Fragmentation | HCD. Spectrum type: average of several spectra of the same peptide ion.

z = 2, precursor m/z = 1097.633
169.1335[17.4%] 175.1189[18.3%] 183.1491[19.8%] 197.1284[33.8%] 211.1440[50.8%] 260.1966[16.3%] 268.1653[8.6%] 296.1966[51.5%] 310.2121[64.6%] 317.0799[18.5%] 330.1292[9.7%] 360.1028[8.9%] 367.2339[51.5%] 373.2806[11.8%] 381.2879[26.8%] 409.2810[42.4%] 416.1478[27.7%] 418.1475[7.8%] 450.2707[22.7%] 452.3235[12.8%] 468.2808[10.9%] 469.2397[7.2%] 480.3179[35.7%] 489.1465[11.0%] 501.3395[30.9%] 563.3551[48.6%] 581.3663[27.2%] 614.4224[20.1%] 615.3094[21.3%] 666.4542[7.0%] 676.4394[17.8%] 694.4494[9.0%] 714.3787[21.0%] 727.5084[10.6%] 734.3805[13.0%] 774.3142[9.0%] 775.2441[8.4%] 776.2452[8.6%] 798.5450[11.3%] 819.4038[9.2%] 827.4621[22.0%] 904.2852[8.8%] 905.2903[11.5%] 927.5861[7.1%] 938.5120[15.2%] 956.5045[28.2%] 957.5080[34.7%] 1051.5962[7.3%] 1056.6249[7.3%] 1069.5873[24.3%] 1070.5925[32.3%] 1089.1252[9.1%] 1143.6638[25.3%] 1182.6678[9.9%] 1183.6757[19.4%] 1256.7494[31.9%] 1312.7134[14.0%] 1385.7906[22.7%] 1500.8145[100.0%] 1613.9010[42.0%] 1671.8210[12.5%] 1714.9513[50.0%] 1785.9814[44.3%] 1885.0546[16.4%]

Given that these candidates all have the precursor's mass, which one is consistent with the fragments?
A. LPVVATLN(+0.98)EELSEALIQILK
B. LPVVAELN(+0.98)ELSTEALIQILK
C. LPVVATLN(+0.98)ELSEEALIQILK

Choose C, LPVVATLN(+0.98)ELSEEALIQILK. In terms of matched b and y ions, the counts are 21 for A, 14 for B and 24 for C.

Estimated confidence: 99%
What each peak is: int(PV-CO) at 169.13 | a2 at 183.15 | int(PV) at 197.13 | b2 at 211.14 | y2 at 260.20 | int(PVV) at 296.20 | b3 at 310.21 | int(EEA) at 330.13 | int(PVVA) at 367.23 | y3 at 373.28 | a4 at 381.29 | b4 at 409.28 | a5 at 452.32 | int(PVVAT) at 468.28 | b5 at 480.32 | y4 at 501.34 | b6-H2O at 563.36 | b6 at 581.37 | y5 at 614.42 | a7 at 666.45 | b7-H2O at 676.44 | b7 at 694.45 | y6 at 727.51 | y7 at 798.55 | y8 at 927.59 | b9 at 938.51 | b10 at 1051.60 | y9 at 1056.62 | parent-NH3²⁺ at 1089.13 | y10 at 1143.66 | y11 at 1256.75 | y12 at 1385.79 | y13 at 1500.81 | y14 at 1613.90 | y15 at 1714.95 | y16 at 1785.98 | y17 at 1885.05